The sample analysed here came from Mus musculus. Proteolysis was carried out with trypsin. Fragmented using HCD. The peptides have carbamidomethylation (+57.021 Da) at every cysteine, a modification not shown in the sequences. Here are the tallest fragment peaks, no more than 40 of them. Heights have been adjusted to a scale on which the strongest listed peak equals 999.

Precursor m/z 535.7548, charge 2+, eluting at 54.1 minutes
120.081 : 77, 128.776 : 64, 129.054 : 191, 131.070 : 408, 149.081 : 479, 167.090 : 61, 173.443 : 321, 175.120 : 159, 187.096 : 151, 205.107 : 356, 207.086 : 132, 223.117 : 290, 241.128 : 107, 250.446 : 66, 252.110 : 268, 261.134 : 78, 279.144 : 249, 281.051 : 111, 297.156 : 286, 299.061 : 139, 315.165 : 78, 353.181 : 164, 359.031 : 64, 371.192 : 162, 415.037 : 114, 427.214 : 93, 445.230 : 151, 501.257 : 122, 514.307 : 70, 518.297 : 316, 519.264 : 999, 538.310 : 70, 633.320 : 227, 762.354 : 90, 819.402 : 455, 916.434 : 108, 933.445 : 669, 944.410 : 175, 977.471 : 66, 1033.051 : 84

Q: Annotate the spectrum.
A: 175.120 (y1 +R); 518.297 (y4 +LTE); 633.320 (y5 +D); 819.402 (y6 +W); 933.445 (y7 +N); 252.110 (b2 +HN)

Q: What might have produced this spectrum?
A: HNWDLTER
ID confidence: 99%

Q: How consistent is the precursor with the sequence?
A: Theory gives m/z 535.7543; the error is then +0.9 ppm.

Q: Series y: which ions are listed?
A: y1, y4, y5, y6 and y7.